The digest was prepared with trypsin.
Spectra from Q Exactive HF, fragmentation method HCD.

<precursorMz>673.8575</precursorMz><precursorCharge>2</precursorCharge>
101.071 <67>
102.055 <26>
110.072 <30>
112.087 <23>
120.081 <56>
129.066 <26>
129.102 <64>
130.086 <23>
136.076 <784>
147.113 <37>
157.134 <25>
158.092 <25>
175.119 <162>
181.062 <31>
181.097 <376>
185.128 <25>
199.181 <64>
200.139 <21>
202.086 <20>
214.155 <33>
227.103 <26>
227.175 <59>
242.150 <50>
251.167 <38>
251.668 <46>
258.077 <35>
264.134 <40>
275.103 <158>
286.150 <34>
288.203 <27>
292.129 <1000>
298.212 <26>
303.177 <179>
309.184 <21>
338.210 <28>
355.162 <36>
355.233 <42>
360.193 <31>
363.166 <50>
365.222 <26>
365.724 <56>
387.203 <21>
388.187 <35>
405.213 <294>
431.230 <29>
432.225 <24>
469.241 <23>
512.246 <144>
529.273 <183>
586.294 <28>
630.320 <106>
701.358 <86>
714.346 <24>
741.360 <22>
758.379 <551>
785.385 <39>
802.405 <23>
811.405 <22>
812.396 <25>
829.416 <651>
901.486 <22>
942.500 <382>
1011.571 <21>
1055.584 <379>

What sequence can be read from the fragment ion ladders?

The precursor ion at m/z 673.8575 carries charge 2+, so its neutral mass is 1345.700 Da.

For the y series, read from the C-terminus and start from water plus a proton (19.018):
y1 175.119: +156.101 = R
y2 303.177: +128.058 = Q
y4 529.273: +226.096 = possibly E + P (order not shown)
y5 630.320: +101.047 = T
y6 701.358: +71.038 = A
y7 758.379: +57.021 = G
y8 829.416: +71.037 = A
y9 942.500: +113.084 = L/I
y10 1055.584: +113.084 = L/I
Delta mass, final y ion to intact peptide (MH+): 291.12 = possibly Q + Y (order not shown)

The b ions, taken from the N-terminus, build up from a proton (1.007):
b2 292.129: +291.122 = possibly Q + Y (order not shown)
b3 405.213: +113.084 = L/I

Partial sequence: <291.122>LLAGAT<226.096>QR. L is written for L/I.

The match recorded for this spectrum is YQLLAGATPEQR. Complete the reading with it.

- YQ: calculated 291.122, observed 291.122
- PE: calculated 226.095, observed 226.096
Calculated mass 1345.699 Da; observed 1345.700 Da.

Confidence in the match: 99%
Fragment assignments:
imm(Q)	101.071
imm(E)	102.055
imm(R-17)	112.087
int(AG)	129.066
imm(Y)	136.076
int(LA-28)	157.134
y(1)-17	158.092
y(1)	175.119
int(LA)	185.128
int(LL-28)	199.181
int(QL-28)	214.155
int(PE)	227.103
int(LL)	227.175
int(QL)	242.150
a(2)	264.134
b(2)-17	275.103
y(2)-17	286.150
b(2)	292.129
int(LLA)	298.212
y(2)	303.177
int(PEQ)	355.162
int(QLL)	355.233
b(3)-18	387.203
b(3)-17	388.187
b(3)	405.213
y(4)-17	512.246
y(4)	529.273
y(5)	630.320
y(6)	701.358
y(7)	758.379
y(8)-18	811.405
y(8)-17	812.396
y(8)	829.416
y(9)	942.500
y(10)	1055.584